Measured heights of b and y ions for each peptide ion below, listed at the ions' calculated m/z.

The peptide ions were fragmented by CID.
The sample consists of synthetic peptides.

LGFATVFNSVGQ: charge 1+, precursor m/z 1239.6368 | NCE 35
504.241 3 y5
589.334 11 b6
651.310 50 y6
736.403 22 b7
750.378 17 y7
850.446 32 b8
851.426 26 y8
922.463 19 y9
937.478 37 b9
1036.546 100 b10
1069.531 10 y10
1093.568 48 b11
1126.553 14 y11

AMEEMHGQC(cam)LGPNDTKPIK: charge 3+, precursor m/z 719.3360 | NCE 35
203.085 1 b2
243.176 2 y4^2
260.197 1 y2
332.127 2 b3
351.213 2 y6^2
357.250 17 y3
365.138 2 b6^2
408.235 3 y7^2
456.761 17 y8^2
457.678 19 b8^2
461.170 4 b4
485.272 37 y9^2
485.345 37 y4
537.694 13 b9^2
541.814 5 y10^2
586.392 31 y5
592.211 3 b5
594.236 8 b10^2
621.829 16 y11^2
671.273 3 b12^2
685.858 5 y12^2
701.419 100 y6
714.369 1 y13^2
728.294 2 b13^2
729.269 9 b6
782.899 32 y14^2
785.808 5 b14^2
786.291 9 b7
815.462 10 y7
848.419 32 y15^2
900.379 4 b16^2
912.515 52 y8
912.940 52 y16^2
914.349 19 b8
948.906 5 b17^2
969.536 60 y9
1042.982 2 y18^2
1074.380 11 b9
1082.620 4 y10
1187.464 17 b10
1242.651 2 y11
1244.486 15 b11
1341.538 1 b12
1370.710 1 y12
1427.731 1 y13
1455.581 1 b13
1671.656 1 b15

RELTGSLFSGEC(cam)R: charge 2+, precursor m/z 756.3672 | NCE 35
286.151 4 b2
335.150 54 y2
378.161 1 y6^2
379.214 1 b7^2
399.235 1 b3
464.192 1 y3
496.264 4 b9^2
500.283 3 b4
506.729 1 y9^2
521.214 6 y4
524.775 2 b10^2
557.253 7 y10^2
557.304 7 b5
589.296 1 b11^2
608.246 12 y5
644.336 10 b6
669.311 4 b12^2
678.317 4 y12^2
757.420 1 b7
868.398 6 y7
904.489 22 b8
955.430 7 y8
991.521 13 b9
1012.452 11 y9
1048.542 13 b10
1113.499 11 y10
1177.585 100 b11
1226.583 13 y11
1337.615 13 b12
1355.626 20 y12

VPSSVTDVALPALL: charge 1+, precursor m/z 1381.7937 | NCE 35
413.276 1 y4
470.261 1 b5
526.360 1 y5
571.309 2 b6
597.397 1 y6
686.336 10 b7
696.465 1 y7
785.404 14 b8
811.492 1 y8
856.441 14 b9
912.540 1 y9
969.525 100 b10
1011.608 1 y10
1066.578 4 b11
1098.641 1 y11
1137.615 13 b12
1185.672 1 y12
1250.699 56 b13
1282.725 1 y13

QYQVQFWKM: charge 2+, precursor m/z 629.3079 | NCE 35
278.153 15 y2
292.129 2 b2
306.154 2 y4^2
370.183 1 y5^2
419.718 3 y6^2
420.188 3 b3
464.233 17 y3
483.747 3 y7^2
519.256 4 b4
565.279 23 y8^2
611.301 100 y4
647.315 7 b5
739.360 14 y5
794.383 4 b6
838.428 9 y6
966.487 7 y7
980.462 18 b7
1108.557 1 b8
1129.550 1 y8

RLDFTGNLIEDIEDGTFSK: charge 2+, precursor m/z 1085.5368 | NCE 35
381.213 7 y3
385.219 26 b3
482.261 6 y4
506.235 1 y9^2
532.288 5 b4
539.282 68 y5
570.756 1 y10^2
580.309 5 b10^2
627.298 2 y11^2
633.336 4 b5
637.822 4 b11^2
654.309 20 y6
683.840 1 y12^2
690.357 4 b6
694.364 2 b12^2
769.373 5 y14^2
783.352 21 y7
804.400 8 b7
816.399 12 b14^2
844.910 2 b15^2
893.431 2 y16^2
896.436 59 y8
917.484 25 b8
950.944 63 y17^2
968.968 3 b17^2
1011.463 23 y9
1012.484 14 b18^2
1030.568 43 b9
1140.505 16 y10
1159.611 38 b10
1253.590 11 y11
1274.638 100 b11
1366.674 7 y12
1387.722 26 b12
1480.717 4 y13
1516.764 37 b13
1537.738 8 y14
1631.791 98 b14
1638.786 6 y15
1688.813 4 b15
1785.854 17 y16
1789.860 8 b16
1900.881 5 y17
1936.929 7 b17

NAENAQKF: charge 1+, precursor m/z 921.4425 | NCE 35
294.181 8 y2
315.130 10 b3
422.240 7 y3
429.173 13 b4
493.277 10 y4
500.210 65 b5
607.320 45 y5
628.269 52 b6
736.362 24 y6
756.363 100 b7
807.400 16 y7

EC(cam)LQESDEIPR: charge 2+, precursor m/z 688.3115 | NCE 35
272.172 100 y2
290.081 6 b2
315.166 1 y5^2
385.256 43 y3
403.165 4 b3
423.204 1 y7^2
487.233 6 y8^2
514.298 28 y4
531.223 7 b4
543.775 7 y9^2
629.325 17 y5
660.266 37 b5
716.357 39 y6
747.298 3 b6
845.400 45 y7
862.325 4 b7
973.458 54 y8
991.367 10 b8
1086.543 47 y9
1104.451 38 b9
1201.504 4 b10
1246.573 2 y10

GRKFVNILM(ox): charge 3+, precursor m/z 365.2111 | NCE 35
166.053 26 y1
171.616 1 b3^2
214.130 1 b2
245.150 1 b4^2
279.137 4 y2
294.684 2 b5^2
342.225 2 b3
351.706 2 b6^2
392.221 1 y3
408.248 13 b7^2
440.752 1 y7^2
464.790 100 b8^2
489.293 1 b4
506.264 1 y4
588.362 1 b5
605.333 1 y5
702.405 1 b6
815.489 1 b7

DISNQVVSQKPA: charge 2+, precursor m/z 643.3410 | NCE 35
187.108 14 y2
229.118 3 b2
315.184 43 y6^2
315.203 43 y3
316.150 8 b3
430.193 3 b4
443.261 12 y4
485.769 3 y9^2
529.285 27 y10^2
530.293 100 y5
550.291 7 b10^2
558.252 13 b5
585.828 42 y11^2
598.817 85 b11^2
629.362 45 y6
657.320 18 b6
728.430 16 y7
756.389 59 b7
843.421 9 b8
856.489 7 y8
970.532 7 y9
971.479 44 b9
1057.564 9 y10
1099.574 67 b10
1170.648 1 y11

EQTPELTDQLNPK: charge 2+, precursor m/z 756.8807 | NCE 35
244.166 28 y2
258.108 9 b2
358.208 29 y3
359.156 19 b3
408.217 5 y7^2
456.209 5 b4
464.759 5 y8^2
471.293 12 y4
529.280 37 y9^2
577.806 100 y10^2
585.251 10 b5
599.351 27 y5
628.330 73 y11^2
692.359 74 y12^2
698.336 26 b6
714.378 52 y6
799.383 12 b7
815.426 26 y7
914.410 6 b8
928.510 38 y8
1042.469 5 b9
1057.552 4 y9
1154.605 70 y10
1155.553 27 b10
1255.653 12 y11
1269.596 20 b11
1366.649 9 b12
1383.711 3 y12

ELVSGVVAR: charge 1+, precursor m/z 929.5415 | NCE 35
342.202 5 b3
345.224 4 y3
429.234 1 b4
444.293 5 y4
486.256 18 b5
501.314 9 y5
585.324 25 b6
588.346 9 y6
684.393 10 b7
687.415 8 y7
755.430 5 b8
800.499 100 y8

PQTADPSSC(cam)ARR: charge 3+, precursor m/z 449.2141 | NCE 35
166.114 1 y2^2
175.119 1 y1
226.119 4 b2
281.648 1 y4^2
325.164 1 y5^2
327.166 1 b3
331.220 1 y2
368.680 1 y6^2
398.203 1 b4
402.257 1 y3
417.206 100 y7^2
474.719 1 y8^2
510.238 1 y9^2
513.230 24 b5
560.762 11 y10^2
586.262 1 b11^2
610.283 1 b6
624.791 3 y11^2
649.320 1 y5
697.315 1 b7
784.347 1 b8
833.405 1 y7
948.432 1 y8